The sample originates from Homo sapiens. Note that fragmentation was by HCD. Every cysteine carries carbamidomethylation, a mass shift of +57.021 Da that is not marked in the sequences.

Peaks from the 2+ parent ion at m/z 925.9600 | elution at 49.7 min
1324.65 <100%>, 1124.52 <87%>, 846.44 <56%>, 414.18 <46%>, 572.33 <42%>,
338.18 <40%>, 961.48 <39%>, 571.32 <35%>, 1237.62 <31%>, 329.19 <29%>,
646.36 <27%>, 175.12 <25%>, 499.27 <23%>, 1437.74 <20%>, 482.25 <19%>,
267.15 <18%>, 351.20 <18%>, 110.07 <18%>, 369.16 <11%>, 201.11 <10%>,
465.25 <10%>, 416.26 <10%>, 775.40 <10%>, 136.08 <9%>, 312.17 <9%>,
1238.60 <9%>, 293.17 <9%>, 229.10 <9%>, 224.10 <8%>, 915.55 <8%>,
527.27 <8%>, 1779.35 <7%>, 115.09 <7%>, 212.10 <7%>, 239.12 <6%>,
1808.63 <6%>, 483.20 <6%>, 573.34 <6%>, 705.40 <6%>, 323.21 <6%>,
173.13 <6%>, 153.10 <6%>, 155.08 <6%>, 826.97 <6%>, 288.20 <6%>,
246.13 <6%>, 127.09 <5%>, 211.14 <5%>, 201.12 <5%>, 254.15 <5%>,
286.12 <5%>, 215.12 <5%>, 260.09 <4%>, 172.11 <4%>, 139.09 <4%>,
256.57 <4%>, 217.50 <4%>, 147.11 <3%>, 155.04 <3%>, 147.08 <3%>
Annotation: 175.12: y(1) +R, 288.20: y(2) +L, 416.26: y(3) +Q, 646.36: y(5) +TE, 775.40: y(6) +E, 846.44: y(7) +A, 961.48: y(8) +D, 1124.52: y(9) +Y, 1237.62: y(10) +I, 1324.65: y(11) +S, 1437.74: y(12) +I, 414.18: b(5), 527.27: b(6) +I, 499.27: a(6), 127.09: int. GP-CO, 155.08: int. GP, 173.13: int. IS-CO, 201.11: int. PM-CO, 201.12: int. IS, 212.10: int. GGP, 229.10: int. PM, 286.12: int. GPM, 136.08: imm Y
Candidate sequences:
- AGGPMISIYDAETEQLR [very high]
Modifications: none | Molecular formula: C79H127N21O28S | Calculated mass: 1849.8880 Da | Precursor mass error: +9.4 ppm | Observed mass: 1849.905 Da | Order not shown by the fragments: A1-M5, T13-E14